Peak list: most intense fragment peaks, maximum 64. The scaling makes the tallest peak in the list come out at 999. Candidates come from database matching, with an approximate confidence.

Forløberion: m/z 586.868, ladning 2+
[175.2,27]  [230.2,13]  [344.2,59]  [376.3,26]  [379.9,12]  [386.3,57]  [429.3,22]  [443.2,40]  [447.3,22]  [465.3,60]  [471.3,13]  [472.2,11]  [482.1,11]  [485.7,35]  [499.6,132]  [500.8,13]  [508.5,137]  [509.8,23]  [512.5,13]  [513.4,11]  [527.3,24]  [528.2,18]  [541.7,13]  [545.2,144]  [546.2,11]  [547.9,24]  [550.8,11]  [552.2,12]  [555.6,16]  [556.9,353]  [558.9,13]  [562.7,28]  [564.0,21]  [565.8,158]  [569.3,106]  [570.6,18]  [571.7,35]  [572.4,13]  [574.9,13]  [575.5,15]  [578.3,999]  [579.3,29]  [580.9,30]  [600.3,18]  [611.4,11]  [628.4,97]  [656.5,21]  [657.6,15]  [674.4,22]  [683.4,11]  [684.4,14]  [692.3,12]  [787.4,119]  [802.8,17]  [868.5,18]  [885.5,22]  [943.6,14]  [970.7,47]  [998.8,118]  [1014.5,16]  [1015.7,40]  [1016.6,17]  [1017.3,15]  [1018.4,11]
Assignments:
ion	m/z
y1	175.2
b1	386.3
b2	499.6
y4-H2O	527.3
y4	545.2
y4 isotope	546.2
precursor-H2O²⁺	578.3
b3	628.4
y5-H2O	656.5
y5	674.4
y6	787.4
b5	885.5
a6	970.7
b6	998.8
Rank 1: [TMT6plex]-RLESK[Acetyl]IR
Estimated confidence: 90%
Elemental formula: C48[13C]4H94N15[15N]O14; Calculated monoisotopic mass: 1171.7240 Da; Matched intensity: 52%; Bonds covered: 5 of 6; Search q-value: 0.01; From protein: Keratin, type I cytoskeletal 18 (KRT18, P05783); Location: 107-113; Species: Homo sapiens; Order not fixed by the main ion series: S4-K5

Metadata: Sample source (organism): Homo sapiens. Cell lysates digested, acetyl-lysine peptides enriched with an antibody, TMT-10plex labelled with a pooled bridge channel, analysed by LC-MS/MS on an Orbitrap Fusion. Sample details: material: cells; health: high grade serous ovarian cancer; extract: acetyl-lysine peptide enrichment (acetylome); multiplexed conditions: cell line pairs (platinum-sensitive and resistant), carboplatin 8 h, 24 h or vehicle, plus bridge channel. Proteins were subjected to digestion with trypsin. Fragmentation by CID; spectra measured on Orbitrap Fusion. Fragment m/z values are accurate only to about 0.5.